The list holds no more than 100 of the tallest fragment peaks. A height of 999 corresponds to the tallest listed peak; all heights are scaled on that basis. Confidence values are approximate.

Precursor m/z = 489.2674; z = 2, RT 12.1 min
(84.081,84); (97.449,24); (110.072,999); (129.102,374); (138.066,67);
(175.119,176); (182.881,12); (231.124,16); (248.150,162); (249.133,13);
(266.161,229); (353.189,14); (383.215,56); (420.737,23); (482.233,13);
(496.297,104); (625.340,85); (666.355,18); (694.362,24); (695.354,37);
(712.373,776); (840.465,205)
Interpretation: HKETVAHR (prob. 75%); something unlisted (prob. 25%)
Assigned peaks: 84.081 -> immonium K-NH3 | 110.072 -> immonium H | 175.119 -> y1 | 248.150 -> b2-H2O | 249.133 -> b2-NH3 | 266.161 -> b2 | 383.215 -> y3 | 420.737 -> y7++ | 666.355 -> b6 | 694.362 -> y6-H2O | 712.373 -> y6 | 840.465 -> y7

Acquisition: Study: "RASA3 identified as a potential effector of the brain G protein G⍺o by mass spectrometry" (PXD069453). The sample was prepared from Mus musculus. Sample conditions: material: whole brain lysate immunoprecipitate; treatment: control IgG IP; extract: gel plug in-gel tryptic digest. Proteins were proteolysed with trypsin. For these measurements the instrument was Q Exactive Plus.